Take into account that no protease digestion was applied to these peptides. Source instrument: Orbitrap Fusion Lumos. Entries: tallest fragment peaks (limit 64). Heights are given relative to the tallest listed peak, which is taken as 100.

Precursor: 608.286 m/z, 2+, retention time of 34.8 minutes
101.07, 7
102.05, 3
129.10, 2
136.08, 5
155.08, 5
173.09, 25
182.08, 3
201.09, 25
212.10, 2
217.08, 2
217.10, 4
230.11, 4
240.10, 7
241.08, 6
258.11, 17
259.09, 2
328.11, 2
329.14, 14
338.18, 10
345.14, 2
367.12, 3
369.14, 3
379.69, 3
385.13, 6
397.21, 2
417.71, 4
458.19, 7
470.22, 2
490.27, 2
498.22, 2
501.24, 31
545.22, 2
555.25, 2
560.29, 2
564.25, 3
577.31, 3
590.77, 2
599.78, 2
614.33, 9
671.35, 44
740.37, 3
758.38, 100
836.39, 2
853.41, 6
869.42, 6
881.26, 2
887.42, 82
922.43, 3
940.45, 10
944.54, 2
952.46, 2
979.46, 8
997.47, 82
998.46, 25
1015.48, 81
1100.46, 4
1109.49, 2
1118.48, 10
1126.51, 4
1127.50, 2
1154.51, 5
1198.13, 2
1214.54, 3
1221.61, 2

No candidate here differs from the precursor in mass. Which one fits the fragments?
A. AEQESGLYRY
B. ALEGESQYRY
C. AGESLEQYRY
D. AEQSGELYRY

A, namely AEQESGLYRY.

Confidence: 99%
Fragment annotation: 182.08: y1 +Y, 338.18: y2 +R, 501.24: y3 +Y, 614.33: y4 +L, 671.35: y5 +G, 758.38: y6 +S, 379.69: y6++, 887.42: y7 +E, 1015.48: y8 +Q, 201.09: b2 +AE, 329.14: b3 +Q, 458.19: b4 +E, 545.22: b5 +S, 740.37: y6-H2O, 869.42: y7-H2O, 997.47: y8-H2O, 998.46: y8-NH3, 1126.51: y9-H2O, 1127.50: y9-NH3, 564.25: y9-NH3++, 173.09: a2, 217.08: internal ES, 230.11: internal EQ-CO, 240.10: internal EQ-H2O, 258.11: internal EQ, 345.14: internal QES, 490.27: internal GLYR, 101.07: imm(Q), 102.05: imm(E), 136.08: imm(Y)